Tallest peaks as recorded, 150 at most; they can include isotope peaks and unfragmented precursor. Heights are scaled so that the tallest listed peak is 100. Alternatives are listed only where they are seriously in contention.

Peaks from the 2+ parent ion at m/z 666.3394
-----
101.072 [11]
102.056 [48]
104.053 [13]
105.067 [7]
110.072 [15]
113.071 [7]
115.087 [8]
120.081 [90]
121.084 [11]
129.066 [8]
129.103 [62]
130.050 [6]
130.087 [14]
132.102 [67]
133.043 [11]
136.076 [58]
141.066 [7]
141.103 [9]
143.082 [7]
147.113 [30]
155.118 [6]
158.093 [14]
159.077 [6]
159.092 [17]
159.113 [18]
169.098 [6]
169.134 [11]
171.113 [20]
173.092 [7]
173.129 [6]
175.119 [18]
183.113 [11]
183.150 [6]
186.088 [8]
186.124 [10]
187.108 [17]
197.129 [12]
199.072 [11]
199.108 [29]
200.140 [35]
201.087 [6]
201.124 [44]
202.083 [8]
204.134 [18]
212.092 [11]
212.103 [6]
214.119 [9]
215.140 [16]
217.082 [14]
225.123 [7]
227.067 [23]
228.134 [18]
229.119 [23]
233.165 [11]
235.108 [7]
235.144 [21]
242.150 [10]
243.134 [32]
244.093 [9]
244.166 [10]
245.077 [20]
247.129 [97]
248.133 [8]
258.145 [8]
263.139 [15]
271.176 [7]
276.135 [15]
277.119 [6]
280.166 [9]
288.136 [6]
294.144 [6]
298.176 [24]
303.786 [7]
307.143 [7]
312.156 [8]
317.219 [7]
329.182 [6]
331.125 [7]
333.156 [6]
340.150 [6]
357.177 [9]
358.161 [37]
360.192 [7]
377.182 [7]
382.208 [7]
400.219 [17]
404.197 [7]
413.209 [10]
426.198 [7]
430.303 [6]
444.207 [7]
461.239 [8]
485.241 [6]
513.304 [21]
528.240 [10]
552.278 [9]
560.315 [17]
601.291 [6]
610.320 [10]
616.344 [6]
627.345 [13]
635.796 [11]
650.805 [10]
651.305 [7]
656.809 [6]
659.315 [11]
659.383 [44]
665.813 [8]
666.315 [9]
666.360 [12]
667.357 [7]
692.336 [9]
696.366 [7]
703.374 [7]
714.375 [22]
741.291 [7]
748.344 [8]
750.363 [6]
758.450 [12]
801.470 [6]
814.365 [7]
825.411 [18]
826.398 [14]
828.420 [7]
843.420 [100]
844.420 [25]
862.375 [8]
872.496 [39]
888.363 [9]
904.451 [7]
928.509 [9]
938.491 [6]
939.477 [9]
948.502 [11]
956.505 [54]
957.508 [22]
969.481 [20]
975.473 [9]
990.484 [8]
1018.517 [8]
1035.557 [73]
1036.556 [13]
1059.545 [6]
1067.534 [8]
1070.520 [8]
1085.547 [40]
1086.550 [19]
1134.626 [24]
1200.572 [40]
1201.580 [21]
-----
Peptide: KAAELNSELEDL
Conf.: 99%
Chemical formula: C56H94N14O23
Calculated mass: 1330.6616 Da
Explained intensity: 35%
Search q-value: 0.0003
From protein: Myosin heavy chain, striated muscle-like isoform X1 (LOC116299520, A0A6P8IE54)
Position in protein: 1667-1678
Observed mass: 1330.664 Da
Stretches of unproven order: K1-A2
What each peak is:
102.056	imm(E)
132.102	y1
183.113	b2-NH3
200.140	b2
229.119	y2-H2O
247.129	y2
248.133	y2 isotope
271.176	b3
331.125	int(NSE)
357.177	int(ELN)
358.161	y3-H2O
382.208	b4-H2O
400.219	b4
413.209	b8-H2O++
444.207	int(ELNS)
513.304	b5
610.320	b6-NH3
627.345	b6
696.366	b7-H2O
714.375	b7
825.411	b8-H2O
826.398	b8-NH3
843.420	b8
844.420	b8 isotope
928.509	a9
938.491	b9-H2O
939.477	b9-NH3
956.505	b9
957.508	b9 isotope
1067.534	b10-H2O
1085.547	b10
1086.550	b10 isotope
1200.572	b11
1201.580	b11 isotope

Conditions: Species sampled: Actinia fragacea. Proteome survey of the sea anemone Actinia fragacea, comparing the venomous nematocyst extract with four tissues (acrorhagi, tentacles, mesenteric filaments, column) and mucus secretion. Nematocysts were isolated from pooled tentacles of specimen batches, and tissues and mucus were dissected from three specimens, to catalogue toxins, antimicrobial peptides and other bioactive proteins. Experimental condition: extract: SDT buffer protein extract, trypsin digest. Digestion enzyme: trypsin. Instrument used: Q Exactive HF. Fragmentation used: HCD.